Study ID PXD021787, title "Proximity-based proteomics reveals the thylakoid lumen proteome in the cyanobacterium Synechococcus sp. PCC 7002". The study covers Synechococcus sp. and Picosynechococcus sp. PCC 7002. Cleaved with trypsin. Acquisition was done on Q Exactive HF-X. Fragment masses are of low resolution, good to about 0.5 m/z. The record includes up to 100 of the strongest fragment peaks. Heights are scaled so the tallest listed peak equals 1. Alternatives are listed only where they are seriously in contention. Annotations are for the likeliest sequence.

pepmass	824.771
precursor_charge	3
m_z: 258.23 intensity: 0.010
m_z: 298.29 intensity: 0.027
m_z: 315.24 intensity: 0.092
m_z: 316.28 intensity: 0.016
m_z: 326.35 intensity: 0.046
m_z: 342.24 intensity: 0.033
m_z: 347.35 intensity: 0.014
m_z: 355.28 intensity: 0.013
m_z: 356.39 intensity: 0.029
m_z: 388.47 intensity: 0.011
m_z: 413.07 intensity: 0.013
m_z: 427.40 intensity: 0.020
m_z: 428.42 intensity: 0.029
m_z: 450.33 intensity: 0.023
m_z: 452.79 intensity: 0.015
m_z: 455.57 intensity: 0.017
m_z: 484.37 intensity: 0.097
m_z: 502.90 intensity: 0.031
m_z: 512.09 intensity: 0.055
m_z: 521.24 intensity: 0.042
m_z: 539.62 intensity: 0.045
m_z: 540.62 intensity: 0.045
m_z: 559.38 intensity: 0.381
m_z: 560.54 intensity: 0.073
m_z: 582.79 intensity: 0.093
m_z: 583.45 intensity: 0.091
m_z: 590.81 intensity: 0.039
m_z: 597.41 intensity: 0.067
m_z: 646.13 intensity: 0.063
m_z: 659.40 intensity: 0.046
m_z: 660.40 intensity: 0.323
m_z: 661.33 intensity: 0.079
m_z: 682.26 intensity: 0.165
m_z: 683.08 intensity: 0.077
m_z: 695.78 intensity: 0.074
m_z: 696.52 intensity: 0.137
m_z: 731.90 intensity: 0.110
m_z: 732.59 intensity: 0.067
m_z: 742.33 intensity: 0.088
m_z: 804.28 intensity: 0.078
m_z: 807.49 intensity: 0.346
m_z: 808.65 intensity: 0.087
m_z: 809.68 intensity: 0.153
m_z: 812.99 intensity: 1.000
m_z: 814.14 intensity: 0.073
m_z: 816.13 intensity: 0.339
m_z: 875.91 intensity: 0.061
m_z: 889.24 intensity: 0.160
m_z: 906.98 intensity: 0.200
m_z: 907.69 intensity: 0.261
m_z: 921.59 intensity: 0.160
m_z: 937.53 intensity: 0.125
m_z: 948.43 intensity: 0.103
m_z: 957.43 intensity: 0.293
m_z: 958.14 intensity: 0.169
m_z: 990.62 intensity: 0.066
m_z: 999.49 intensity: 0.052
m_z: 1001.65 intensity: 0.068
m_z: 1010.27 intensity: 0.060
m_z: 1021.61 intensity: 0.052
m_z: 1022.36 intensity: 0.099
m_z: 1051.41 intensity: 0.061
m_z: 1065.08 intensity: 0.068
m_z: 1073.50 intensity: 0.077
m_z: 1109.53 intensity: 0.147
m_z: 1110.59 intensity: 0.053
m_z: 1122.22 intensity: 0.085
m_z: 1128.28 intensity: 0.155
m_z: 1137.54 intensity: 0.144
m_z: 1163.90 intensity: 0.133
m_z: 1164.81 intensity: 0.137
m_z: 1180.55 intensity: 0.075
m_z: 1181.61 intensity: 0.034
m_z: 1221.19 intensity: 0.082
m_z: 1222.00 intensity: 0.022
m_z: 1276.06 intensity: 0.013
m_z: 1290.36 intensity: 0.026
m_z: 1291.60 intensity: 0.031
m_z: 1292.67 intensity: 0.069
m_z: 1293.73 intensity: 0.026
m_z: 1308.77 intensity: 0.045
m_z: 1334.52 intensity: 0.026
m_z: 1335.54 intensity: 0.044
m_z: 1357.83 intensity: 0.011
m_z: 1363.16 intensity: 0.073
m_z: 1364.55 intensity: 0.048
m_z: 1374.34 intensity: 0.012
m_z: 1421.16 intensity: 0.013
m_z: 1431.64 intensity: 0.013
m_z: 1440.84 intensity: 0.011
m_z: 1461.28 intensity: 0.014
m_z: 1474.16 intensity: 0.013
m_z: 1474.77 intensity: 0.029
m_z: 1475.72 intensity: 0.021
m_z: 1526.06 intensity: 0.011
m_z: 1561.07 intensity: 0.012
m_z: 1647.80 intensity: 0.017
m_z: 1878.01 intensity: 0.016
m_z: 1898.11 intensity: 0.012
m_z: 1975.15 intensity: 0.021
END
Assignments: 559.38 = y5, 660.40 = y6 +T, 807.49 = y7 +F, 921.59 = y8 +N, 1109.53 = y10 +ST, 1180.55 = y11 +A, 590.81 = y11^2+, 1308.77 = y12 +Q, 889.24 = y16^2+, 1010.27 = y18^2+ +EI, 326.35 = b3 +VIL, 583.45 = b5 +QE, 696.52 = b6 +I, 809.68 = b7 +L, 1164.81 = b10 +QNI, 682.26 = b12^2+ +QA, 906.98 = b16^2+, 957.43 = b17^2+ +T, 1128.28 = b20^2+ +PDE, 1163.90 = b21^2+ +A, 1065.08 = y19-H2O^2+, 298.29 = a3, 560.54 = y5 M+1, 661.33 = y6 M+1, 808.65 = y7 M+1, 1110.59 = y10 M+1, 1181.61 = y11 M+1
Best hit: VILQEILQNIQASTNFTPDEAK
ID confidence: 99%
Modifications: none
Protein match: Glutamate--tRNA ligase (gltX, P31970)
Observed mass: 2471.291 Da
Order not shown by the fragments: V1-L3, Q8-I10, S13-T14, P18-E20